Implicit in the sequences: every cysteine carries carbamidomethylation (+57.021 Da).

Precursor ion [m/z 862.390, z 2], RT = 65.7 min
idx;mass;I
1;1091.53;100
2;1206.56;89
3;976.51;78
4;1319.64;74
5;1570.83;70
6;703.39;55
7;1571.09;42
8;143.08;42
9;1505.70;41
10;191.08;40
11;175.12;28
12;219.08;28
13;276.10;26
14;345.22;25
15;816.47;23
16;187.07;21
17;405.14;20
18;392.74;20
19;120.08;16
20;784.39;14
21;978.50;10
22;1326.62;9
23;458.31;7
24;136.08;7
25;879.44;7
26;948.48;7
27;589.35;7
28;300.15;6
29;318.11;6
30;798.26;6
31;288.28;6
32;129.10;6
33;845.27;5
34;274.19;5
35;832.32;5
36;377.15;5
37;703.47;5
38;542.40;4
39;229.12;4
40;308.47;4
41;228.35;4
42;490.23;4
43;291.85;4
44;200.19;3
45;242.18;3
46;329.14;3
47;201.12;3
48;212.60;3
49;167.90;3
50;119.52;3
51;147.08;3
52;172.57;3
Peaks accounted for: [(175.12, "y1 +R"), (274.19, "y2 +V"), (345.22, "y3 +A"), (458.31, "y4 +L"), (589.35, "y5 +M"), (703.39, "y6 +N"), (816.47, "y7 +I"), (976.51, "y8 +C"), (1091.53, "y9 +D"), (1206.56, "y10 +D"), (1319.64, "y11 +I"), (1505.70, "y13 +GE"), (219.08, "b2 +SM"), (276.10, "b3 +G"), (405.14, "b4 +E"), (191.08, "a2"), (377.15, "a4"), (187.07, "int GE"), (201.12, "int ID-CO"), (229.12, "int ID"), (300.15, "int GEI"), (318.11, "int MGE")]
Best hit: SMGEIDDCINMLAVR
Confidence: 99%
Formula: C69H118N20O25S3 | Monoisotopic mass: 1722.7739 Da | Order not shown by the fragments: S1-M2

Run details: Sample source (organism): Schistosoma mansoni. Conditions of this sample: material: esophageal fragment of adult worm; time: adult, 45 days after mouse infection. The digestion used trypsin. The peptides were measured on Q Exactive HF.